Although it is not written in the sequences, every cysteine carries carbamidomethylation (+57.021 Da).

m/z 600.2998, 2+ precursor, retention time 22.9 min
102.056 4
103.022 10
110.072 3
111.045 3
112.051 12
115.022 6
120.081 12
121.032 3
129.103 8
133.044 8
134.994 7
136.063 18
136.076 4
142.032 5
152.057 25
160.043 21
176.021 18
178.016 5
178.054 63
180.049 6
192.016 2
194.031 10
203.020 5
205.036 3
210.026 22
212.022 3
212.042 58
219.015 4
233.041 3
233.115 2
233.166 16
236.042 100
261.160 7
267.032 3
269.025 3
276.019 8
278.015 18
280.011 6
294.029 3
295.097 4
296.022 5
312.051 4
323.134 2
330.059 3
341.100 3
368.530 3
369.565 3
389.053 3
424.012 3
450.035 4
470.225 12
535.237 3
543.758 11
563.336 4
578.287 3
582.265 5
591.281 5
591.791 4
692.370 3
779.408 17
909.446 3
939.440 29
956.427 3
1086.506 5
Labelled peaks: 939.440 y7 | 779.408 y6 | 233.166 a2 | 470.225 y7++ | 120.081 immonium F | 543.758 y8++ | 129.103 y1-H2O | 133.044 immonium C(cam) | 261.160 b2 | 1086.506 y8 | 591.791 precursor-NH3++ | 563.336 y4 | 102.056 immonium E | 136.076 immonium Y | 692.370 y5 | 956.427 b7 | 535.237 y8-NH3++
Suggested sequence: LFCSEYRPK
Confidence in the match: 0.99
PTMs: only the fixed ones
Error: +3.8 ppm
Bonds covered: 6 of 8
Observed mass: 1198.585 Da
Specificity: one end was not made by the enzyme

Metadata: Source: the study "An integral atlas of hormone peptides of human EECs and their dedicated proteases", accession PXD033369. Source species: Homo sapiens. Experimental condition: genotype: PCSK1 knockout. Proteolysis: trypsin. Instrument of acquisition: Orbitrap Exploris 480.